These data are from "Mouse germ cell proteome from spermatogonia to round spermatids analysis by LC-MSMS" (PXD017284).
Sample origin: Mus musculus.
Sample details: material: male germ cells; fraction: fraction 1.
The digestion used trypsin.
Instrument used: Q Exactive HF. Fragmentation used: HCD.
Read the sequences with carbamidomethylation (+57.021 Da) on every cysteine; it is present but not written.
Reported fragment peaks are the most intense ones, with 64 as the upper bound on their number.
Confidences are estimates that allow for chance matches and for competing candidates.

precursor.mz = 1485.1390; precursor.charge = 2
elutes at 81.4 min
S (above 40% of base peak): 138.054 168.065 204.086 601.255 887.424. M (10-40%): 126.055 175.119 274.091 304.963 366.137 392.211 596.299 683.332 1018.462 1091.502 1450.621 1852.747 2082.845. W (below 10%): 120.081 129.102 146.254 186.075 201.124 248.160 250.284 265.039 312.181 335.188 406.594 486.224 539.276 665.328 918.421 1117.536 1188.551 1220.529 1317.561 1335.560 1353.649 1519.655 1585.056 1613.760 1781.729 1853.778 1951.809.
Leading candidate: RAEEDLTFEEDDEMAAVMGFSGFGSTK
Estimated probability: 99%
PTMs: none | Chemical formula: C126H189N31O48S2 | Calculated mass: 2968.2743 Da | Mass error: -3.6 ppm | Protein: Zinc finger matrin-type protein 2 (Zmat2, Q9CPW7) | Position in protein: 170-196 | Protein's organism: Mus musculus | Observed mass: 2968.263 Da
Matched peaks: 120.081 -> immonium F, 129.102 -> y1-H2O, 248.160 -> y2, 335.188 -> y3, 392.211 -> y4, 486.224 -> b4, 539.276 -> y5, 596.299 -> y6, 601.255 -> b5, 665.328 -> y7-H2O, 683.332 -> y7, 887.424 -> y9, 1018.462 -> y10, 1091.502 -> b9, 1117.536 -> y11, 1188.551 -> y12, 1220.529 -> b10, 1317.561 -> b11-H2O, 1335.560 -> b11, 1450.621 -> b12, 1519.655 -> y15, 1781.729 -> b15, 1852.747 -> b16, 1951.809 -> b17, 2082.845 -> b18